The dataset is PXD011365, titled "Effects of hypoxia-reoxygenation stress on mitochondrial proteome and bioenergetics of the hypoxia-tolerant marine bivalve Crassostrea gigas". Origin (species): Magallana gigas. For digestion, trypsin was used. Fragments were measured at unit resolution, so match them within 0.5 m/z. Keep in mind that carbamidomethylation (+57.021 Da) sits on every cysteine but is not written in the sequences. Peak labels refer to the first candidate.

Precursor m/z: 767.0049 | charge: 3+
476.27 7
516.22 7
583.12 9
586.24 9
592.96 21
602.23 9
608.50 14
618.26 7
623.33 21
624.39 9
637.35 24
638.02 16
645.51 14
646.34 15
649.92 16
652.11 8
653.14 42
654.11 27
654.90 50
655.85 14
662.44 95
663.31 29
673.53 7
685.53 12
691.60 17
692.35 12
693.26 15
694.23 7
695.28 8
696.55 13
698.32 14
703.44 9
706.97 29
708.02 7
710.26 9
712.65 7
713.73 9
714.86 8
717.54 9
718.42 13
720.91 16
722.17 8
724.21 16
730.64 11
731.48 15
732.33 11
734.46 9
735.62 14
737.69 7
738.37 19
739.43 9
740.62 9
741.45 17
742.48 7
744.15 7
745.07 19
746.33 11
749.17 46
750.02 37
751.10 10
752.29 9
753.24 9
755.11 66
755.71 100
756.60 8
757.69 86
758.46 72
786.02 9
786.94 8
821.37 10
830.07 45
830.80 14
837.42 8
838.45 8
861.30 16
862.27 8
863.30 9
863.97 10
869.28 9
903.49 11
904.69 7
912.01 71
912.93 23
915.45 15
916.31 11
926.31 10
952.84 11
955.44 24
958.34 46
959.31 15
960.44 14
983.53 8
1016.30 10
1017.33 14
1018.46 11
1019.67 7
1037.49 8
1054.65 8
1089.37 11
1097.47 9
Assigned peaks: 476.27: y4; 623.33: y5 +F; 738.37: y6 +D; 869.28: y7 +M; 983.53: y8 +N; 1097.47: y9 +N; 662.44: y11²⁺ +PE; 912.01: y15²⁺; 955.44: y16²⁺ +S; 958.34: b8-H2O; 830.07: b14-H2O²⁺; 624.39: y5+i; 739.43: y6+i; 959.31: b8-H2O+i
Top hit: EPYSPHQHPENNMDFVMAR (99%)
PTMs: none
Error: -0.8 ppm
Residues the ladder does not order: E1-Y3, P5-H8, P9-E10, V16-R19